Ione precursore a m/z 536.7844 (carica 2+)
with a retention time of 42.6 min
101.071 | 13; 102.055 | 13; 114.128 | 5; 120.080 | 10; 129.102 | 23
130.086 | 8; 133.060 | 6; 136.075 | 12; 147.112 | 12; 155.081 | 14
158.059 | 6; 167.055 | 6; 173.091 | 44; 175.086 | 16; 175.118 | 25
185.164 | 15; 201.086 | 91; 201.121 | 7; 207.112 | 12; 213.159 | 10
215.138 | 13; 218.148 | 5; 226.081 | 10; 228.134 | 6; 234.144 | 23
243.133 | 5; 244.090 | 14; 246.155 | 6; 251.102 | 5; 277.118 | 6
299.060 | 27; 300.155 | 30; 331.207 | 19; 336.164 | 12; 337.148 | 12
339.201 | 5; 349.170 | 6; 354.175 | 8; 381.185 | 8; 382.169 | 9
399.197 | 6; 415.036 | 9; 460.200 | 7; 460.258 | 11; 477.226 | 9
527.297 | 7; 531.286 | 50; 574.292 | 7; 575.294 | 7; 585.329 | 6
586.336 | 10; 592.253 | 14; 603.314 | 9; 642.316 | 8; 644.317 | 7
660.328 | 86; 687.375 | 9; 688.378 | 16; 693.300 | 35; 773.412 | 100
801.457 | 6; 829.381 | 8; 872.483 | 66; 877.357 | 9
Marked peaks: {"102.055": "imm(E)", "173.091": "a2", "175.118": "y1", "185.164": "VL-CO internal", "201.086": "b2", "213.159": "VL internal", "215.138": "LE-CO internal", "243.133": "LE internal", "300.155": "b3", "331.207": "y3", "531.286": "y5", "642.316": "y6-H2O", "660.328": "y6", "773.412": "y7", "872.483": "y8"}
What it could be:
* AEVLEAEGVR	very strong
Theoretical neutral mass: 1071.5560 Da; Mass error: -1.7 ppm; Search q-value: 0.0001; Source protein: Protein QmcA (VC_0976, Q9KTC6); Location: 188-197; Organism: Vibrio cholerae; Residues the ladder does not order: A1-E2, A6-E7, G8-V9

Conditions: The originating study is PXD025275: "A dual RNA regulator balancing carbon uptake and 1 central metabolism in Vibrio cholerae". The sample was sourced from Vibrio cholerae O1 biovar El Tor str. N16961. Sample conditions: material: cell lysate immunoprecipitate; genotype: wild type with empty vector control; treatment: anti-FLAG pull-down; medium: LB; time: mid-log phase. Digestion: trypsin. Spectra were acquired by HCD fragmentation; the instrument was Q Exactive Plus.